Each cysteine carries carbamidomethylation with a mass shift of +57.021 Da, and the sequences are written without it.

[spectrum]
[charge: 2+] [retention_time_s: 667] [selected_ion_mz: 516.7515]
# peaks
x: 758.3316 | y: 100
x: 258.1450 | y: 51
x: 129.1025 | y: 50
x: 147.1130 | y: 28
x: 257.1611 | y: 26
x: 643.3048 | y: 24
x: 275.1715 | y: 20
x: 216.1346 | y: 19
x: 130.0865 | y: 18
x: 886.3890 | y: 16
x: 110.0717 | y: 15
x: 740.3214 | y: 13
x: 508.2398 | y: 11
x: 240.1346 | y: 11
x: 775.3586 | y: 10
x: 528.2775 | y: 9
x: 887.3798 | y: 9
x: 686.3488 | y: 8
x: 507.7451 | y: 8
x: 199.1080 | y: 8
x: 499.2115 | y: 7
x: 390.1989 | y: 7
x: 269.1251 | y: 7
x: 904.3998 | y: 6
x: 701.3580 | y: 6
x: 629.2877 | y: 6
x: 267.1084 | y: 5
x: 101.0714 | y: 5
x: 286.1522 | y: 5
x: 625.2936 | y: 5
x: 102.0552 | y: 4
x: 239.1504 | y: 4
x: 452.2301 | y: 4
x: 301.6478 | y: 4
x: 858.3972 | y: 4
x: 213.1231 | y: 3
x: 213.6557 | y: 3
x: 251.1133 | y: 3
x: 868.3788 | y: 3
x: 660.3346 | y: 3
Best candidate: ERLEDDQK (confidence 99%)
Mods: none | Calculated mass: 1031.4884 Da | Measured neutral mass: 1031.488 Da
Identified fragments: immonium Q = 101.07 | a1 = 102.06 | y1-H2O = 129.10 | y1-NH3 = 130.09 | y1 = 147.11 | y2-H2O = 257.16 | y2-NH3 = 258.15 | b2-NH3 = 269.13 | y2 = 275.17 | b2 = 286.15 | y3 = 390.20 | y7^2 = 452.23 | precursor-H2O^2 = 507.75 | precursor-NH3^2 = 508.24 | b4 = 528.28 | b5-H2O = 625.29 | b5 = 643.30 | b6-H2O = 740.32 | b6 = 758.33 | a7 = 858.40 | b7-H2O = 868.38 | b7 = 886.39

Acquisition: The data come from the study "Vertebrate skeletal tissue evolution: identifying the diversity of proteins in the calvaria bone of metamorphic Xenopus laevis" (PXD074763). The sample comes from Xenopus laevis. Proteins were subjected to digestion with trypsin. Instrument = Q Exactive HF-X; fragmentation = HCD.